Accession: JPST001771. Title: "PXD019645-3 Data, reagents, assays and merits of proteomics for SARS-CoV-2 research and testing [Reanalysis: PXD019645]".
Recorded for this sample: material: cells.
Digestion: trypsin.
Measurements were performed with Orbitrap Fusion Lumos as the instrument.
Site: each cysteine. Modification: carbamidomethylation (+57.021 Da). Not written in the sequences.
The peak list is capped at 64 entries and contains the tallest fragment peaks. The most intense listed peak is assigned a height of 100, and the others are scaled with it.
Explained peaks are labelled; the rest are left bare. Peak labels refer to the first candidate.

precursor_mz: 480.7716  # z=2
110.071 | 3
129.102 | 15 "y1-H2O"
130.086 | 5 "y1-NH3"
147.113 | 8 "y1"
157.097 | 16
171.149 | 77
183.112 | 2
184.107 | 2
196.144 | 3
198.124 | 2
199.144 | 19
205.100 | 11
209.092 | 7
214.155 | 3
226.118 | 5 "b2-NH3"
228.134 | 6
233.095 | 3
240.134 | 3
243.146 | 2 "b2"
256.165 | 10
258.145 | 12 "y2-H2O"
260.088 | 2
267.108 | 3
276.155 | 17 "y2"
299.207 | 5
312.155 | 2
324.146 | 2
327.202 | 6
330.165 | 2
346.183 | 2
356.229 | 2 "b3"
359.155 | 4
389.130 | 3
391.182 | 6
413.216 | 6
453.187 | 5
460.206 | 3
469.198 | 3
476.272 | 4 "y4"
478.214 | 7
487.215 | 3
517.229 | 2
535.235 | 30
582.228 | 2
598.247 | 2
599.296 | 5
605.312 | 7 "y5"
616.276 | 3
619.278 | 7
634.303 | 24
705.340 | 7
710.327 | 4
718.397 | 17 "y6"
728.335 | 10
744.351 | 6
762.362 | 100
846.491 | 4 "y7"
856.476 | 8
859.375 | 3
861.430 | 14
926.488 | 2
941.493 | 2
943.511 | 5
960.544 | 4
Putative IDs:
1) NKLESLEK | high, 90%
Mods: none | Chemical formula: C41H73N11O15 | Theoretical neutral mass: 959.5288 Da | Precursor error: -0.1 ppm | Explained intensity: 17% | Backbone bonds with an ion: 6 of 7 | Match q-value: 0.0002 | Order not shown by the fragments: S5-L6
Another precursor seems to contribute: TMEWHEK (2+, m/z 480.72): b2 233.10, y3 413.22, y4 599.30, y5 728.34, y6 859.38